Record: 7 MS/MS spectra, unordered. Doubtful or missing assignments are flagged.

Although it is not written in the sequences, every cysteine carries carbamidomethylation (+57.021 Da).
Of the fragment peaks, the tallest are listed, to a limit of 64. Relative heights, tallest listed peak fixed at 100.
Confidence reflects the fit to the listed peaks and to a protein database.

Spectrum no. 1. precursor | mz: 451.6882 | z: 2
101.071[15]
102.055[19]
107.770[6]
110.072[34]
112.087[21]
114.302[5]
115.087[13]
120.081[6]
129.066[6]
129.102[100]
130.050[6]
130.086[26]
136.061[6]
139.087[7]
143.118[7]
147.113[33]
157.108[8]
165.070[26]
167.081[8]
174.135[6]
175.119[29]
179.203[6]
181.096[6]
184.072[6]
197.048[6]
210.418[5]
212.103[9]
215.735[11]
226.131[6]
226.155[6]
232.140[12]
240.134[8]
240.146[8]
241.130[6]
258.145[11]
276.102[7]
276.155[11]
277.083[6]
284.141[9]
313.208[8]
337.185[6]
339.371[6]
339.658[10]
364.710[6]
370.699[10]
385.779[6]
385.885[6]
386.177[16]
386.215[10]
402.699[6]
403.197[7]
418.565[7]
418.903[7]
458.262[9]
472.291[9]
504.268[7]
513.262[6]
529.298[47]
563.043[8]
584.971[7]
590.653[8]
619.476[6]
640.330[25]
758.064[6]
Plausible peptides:
1. M(ox)QAS(ph)IEK, probability 99%
Modified residues: oxidation on M1 and phosphorylation on S4
Calculated mass: 901.3616 Da
Precursor error: +0.2 ppm
Matched intensity: 38%
Bond coverage: 3 of 6
Observed mass: 901.362 Da
Order not shown by the fragments: M1-Q2, A3-I5
Interpreted peaks: 147.11: y1, 276.16: y2, 276.10: b2, 129.10: y1-H2O, 130.09: y1-NH3, 258.15: y2-H2O, 458.26: y4-H3PO4, 529.30: y5-H3PO4, 212.10: b2-CH4SO, 402.70: precursor-H3PO4²⁺, 101.07: imm Q, 102.06: imm E

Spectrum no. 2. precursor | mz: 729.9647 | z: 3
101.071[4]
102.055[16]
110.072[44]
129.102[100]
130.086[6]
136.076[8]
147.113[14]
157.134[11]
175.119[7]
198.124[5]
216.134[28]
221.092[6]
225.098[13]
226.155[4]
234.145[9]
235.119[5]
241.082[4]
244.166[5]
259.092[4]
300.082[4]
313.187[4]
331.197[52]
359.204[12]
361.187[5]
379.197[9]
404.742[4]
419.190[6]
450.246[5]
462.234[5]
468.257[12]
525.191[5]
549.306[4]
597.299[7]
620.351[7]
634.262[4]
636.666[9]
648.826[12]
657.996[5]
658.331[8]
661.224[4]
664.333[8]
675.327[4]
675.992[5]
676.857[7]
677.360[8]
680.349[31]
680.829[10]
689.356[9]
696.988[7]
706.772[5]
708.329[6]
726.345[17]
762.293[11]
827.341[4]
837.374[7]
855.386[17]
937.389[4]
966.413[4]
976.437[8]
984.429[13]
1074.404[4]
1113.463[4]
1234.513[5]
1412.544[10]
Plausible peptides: no confident match
Observed mass: 2186.872 Da

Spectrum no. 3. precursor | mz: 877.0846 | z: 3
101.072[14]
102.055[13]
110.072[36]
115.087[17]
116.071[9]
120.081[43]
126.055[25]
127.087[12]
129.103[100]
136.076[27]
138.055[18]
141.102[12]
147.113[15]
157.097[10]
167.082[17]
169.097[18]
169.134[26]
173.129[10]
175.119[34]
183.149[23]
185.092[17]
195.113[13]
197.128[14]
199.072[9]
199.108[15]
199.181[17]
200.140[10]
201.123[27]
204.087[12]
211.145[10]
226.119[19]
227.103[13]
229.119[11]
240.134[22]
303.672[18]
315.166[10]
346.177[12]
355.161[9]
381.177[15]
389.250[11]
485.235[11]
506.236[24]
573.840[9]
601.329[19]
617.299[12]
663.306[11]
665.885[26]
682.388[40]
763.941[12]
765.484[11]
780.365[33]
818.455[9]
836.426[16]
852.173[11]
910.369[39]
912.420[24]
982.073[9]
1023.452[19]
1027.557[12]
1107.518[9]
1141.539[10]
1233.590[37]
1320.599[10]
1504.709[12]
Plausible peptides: not identified
Observed mass: 2628.232 Da

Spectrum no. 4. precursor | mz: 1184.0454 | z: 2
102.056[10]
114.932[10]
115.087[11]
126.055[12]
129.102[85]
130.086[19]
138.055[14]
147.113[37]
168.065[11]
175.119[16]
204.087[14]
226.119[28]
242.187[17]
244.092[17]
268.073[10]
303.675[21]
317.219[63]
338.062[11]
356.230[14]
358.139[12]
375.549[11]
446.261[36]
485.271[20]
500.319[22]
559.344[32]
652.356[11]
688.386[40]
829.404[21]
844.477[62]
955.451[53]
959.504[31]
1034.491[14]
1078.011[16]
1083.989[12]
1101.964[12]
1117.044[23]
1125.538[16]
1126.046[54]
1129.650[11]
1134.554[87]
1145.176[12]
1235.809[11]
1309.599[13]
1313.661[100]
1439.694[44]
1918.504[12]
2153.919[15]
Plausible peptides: no confident match
Observed mass: 2366.076 Da

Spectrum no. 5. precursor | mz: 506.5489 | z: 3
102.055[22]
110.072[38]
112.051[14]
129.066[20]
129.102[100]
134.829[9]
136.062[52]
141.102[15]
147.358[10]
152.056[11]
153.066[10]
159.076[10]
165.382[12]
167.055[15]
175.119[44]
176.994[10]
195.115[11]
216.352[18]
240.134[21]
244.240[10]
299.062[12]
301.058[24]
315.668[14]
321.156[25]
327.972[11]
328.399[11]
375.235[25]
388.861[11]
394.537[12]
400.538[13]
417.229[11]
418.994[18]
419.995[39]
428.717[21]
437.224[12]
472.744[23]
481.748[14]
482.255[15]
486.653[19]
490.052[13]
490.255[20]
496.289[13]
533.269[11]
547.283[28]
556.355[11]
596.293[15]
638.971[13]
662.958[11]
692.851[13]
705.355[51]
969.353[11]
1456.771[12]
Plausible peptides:
1. ECS(ph)VEKGTGDSLR, probability 99%
Modified residues: phosphorylation on S3
Calculated mass: 1516.6229 Da
Precursor error: +1.3 ppm
Matched intensity: 25%
Bond coverage: 6 of 12
Observed mass: 1516.625 Da
Order not shown by the fragments: E1-V4, G7-T8, G9-D10, S11-L12
Interpreted peaks: 175.12: y1, 375.24: y3, 547.28: y5, 705.36: y7, 417.23: y8²⁺, 481.75: y9²⁺, 315.67: y6-H2O²⁺, 472.74: y9-H2O²⁺, 102.06: a1, 482.26: y9²⁺ M+1

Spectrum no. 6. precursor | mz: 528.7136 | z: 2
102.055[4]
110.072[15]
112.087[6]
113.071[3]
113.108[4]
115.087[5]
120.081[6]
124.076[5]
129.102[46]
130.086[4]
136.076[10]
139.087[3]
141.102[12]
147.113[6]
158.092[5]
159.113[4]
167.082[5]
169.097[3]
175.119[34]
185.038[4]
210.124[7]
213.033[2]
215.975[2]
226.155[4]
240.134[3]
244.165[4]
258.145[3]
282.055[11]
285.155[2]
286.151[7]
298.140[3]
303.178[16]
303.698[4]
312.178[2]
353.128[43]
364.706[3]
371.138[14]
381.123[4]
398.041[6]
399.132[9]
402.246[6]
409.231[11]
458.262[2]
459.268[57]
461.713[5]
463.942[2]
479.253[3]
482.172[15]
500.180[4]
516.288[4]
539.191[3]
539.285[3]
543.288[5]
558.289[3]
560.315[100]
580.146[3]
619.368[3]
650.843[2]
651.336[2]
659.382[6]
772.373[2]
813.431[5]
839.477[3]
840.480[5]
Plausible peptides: unassigned
Observed mass: 1055.413 Da

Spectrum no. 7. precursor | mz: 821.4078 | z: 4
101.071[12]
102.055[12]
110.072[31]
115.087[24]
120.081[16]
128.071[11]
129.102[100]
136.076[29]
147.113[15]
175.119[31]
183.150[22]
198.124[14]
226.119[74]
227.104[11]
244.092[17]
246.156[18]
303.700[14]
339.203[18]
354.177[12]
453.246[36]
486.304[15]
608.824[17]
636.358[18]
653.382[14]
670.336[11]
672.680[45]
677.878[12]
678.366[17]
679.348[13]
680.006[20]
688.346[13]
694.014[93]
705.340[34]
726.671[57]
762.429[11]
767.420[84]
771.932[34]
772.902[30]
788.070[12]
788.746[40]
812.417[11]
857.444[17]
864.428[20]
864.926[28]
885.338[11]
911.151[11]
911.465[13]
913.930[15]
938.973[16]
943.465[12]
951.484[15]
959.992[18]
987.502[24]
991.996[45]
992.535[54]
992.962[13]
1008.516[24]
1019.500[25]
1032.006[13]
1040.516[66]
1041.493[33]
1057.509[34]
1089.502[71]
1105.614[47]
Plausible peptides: no reliable match
Observed mass: 3281.602 Da

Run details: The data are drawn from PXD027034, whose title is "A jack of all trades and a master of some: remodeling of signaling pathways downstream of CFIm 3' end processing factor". The biological source of the sample is Homo sapiens. Measurements were performed with Q Exactive HF as the instrument.